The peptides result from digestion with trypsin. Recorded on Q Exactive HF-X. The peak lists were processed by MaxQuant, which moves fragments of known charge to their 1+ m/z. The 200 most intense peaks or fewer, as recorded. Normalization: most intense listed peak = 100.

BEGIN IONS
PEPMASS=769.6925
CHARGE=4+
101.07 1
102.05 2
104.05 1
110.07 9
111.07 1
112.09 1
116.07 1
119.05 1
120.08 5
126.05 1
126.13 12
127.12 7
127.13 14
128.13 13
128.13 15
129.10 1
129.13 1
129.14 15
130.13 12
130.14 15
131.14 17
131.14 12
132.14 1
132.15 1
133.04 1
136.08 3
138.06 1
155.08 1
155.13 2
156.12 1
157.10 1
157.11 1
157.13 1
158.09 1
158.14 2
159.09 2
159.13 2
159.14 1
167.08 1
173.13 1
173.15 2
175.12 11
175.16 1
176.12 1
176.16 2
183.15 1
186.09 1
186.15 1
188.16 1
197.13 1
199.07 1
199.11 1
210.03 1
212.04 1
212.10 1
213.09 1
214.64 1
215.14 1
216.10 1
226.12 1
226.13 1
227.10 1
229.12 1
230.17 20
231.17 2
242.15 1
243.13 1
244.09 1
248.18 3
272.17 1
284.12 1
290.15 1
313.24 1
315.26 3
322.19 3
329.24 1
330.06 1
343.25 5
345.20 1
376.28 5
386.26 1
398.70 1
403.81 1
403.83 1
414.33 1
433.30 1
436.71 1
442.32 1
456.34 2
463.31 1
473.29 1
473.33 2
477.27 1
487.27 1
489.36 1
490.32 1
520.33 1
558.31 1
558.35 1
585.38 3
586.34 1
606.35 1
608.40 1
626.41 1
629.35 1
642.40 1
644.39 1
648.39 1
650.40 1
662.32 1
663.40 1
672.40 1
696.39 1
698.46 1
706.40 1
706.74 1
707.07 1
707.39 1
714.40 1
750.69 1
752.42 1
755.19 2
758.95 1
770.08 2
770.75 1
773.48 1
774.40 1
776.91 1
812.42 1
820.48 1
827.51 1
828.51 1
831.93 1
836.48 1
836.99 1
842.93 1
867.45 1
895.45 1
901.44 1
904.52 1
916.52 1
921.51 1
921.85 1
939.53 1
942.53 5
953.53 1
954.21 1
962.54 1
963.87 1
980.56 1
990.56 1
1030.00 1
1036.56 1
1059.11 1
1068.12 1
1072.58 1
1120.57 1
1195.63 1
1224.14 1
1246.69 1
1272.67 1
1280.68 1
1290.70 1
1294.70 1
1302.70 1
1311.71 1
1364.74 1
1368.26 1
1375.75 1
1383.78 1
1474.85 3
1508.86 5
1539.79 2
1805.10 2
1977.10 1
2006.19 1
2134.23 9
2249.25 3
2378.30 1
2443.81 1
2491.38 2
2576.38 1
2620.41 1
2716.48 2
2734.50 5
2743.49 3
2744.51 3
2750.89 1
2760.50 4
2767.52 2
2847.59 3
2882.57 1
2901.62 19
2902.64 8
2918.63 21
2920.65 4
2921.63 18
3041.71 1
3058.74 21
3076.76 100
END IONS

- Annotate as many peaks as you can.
  y1 +R = 175.12, y2 +D = 290.15, y8 = 1805.10, y11 +EAE = 2134.23, y12 +D = 2249.25, y13 +E = 2378.30, y14 +I = 2491.38, y15 +E = 2620.41, b1 +(tmt)-I = 343.25, b2 +I = 456.34, b3 +E = 585.38, b4 +I = 698.46, b5 +E = 827.51, b6 +D = 942.53, b16 = 2901.62, y1-H2O = 157.11, y1-NH3 = 158.09, y5-H2O++ = 558.35, y11-NH3++ = 1059.11, y16-NH3 = 2716.48, a1 = 315.26, internal K(tmt)WQ = 672.40, immonium Q = 101.07, immonium E = 102.05, immonium R-NH3 = 112.09, immonium W = 159.09, cleaved tag = 230.17, reporter ion = 126.13, reporter ion = 127.12, reporter ion = 127.13, reporter ion = 128.13, reporter ion = 128.13, reporter ion = 129.13, reporter ion = 129.14, reporter ion = 130.13, reporter ion = 130.14, reporter ion = 131.14, reporter ion = 131.14, reporter ion 13C = 132.14, reporter ion 13C = 132.15, y1 13C = 176.12, cleaved tag 13C = 231.17, b16 13C = 2902.64

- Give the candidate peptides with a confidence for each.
  (tmt)-IIEIEDEAEK(tmt)WQK(tmt)EK(tmt)DR 0.99

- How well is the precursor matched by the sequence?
  Theoretical m/z 769.6929; mass error -0.5 ppm.

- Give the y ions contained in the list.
  y1, y2, y8, y11, y12, y13, y14 and y15.